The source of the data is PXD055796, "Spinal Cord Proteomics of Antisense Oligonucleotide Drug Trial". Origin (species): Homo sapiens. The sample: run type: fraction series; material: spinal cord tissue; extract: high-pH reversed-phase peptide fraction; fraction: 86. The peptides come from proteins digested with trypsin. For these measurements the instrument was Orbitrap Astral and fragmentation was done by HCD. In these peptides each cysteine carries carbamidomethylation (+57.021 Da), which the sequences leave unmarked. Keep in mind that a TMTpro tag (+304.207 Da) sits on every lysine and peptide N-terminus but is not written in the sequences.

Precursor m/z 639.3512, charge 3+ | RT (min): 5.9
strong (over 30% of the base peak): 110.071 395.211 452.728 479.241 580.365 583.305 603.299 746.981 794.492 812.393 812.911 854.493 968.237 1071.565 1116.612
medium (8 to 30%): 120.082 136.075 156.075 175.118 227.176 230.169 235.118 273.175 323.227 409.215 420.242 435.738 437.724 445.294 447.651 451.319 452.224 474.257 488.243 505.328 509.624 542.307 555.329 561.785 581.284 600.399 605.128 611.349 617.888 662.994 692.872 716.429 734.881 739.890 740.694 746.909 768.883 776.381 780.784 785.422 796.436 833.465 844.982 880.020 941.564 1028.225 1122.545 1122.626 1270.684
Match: DYPHSAFTLEK 0.99
Calculated mass: 1915.0337 Da
Mass error: -1.0 ppm
Cleavages seen: 8 of 10
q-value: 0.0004
Species: Homo sapiens
Residues whose order the peaks leave open: P3-H4, T8-L9
Fragment matches:
ion	m/z
b2+	583.31
b5++	452.73
b6-H2O++	479.24
imm. H	110.07
y4+	794.49
y2+	580.37
b8-H2O++	603.30
y1+	451.32
y5+	941.56
y10-H2O++	739.89
b4++	409.22
imm. F	120.08
b7+	1122.55
imm. Y	136.08
b1+	420.24
b6++	488.24
b7++	561.79